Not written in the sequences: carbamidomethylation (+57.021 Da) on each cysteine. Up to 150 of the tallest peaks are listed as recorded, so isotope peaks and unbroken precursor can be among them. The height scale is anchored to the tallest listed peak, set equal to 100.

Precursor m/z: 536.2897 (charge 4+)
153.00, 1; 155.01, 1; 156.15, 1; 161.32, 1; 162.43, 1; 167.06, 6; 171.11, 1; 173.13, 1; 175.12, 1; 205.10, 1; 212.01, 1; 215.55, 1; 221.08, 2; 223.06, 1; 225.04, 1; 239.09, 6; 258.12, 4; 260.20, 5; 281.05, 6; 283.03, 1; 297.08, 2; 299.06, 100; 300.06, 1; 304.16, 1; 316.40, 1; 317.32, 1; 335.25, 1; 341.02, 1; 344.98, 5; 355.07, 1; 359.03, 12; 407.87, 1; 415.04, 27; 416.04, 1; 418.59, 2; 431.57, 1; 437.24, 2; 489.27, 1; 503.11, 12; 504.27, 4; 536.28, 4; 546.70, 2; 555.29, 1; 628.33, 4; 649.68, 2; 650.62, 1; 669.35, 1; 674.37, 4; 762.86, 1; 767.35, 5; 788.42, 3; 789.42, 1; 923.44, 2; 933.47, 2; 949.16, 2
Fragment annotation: 260.20 is y2 +IK | 504.27 is y4 +ED | 674.37 is y6 +GL | 788.42 is y7 +N | 628.33 is b10²⁺ | 669.35 is b11-NH3²⁺ | 789.42 is y7 isotope
Candidate: KFTGIKHEWQVNGLEDIK, probability 0.90
Formula: C98H152N26O28; Error: +1.3 ppm; Explained intensity: 9%; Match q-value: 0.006; Observed mass: 2141.130 Da; Order taken from the database: K1-Q10, G13-L14, E15-D16, I17-K18

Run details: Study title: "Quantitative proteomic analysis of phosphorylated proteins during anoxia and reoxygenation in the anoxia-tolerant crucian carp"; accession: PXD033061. The biological source of the sample is Carassius carassius. Recorded for this sample: material: brain; extract: phosphopeptides (TiO2 enrichment). Protease used: trypsin. Spectra from Q Exactive.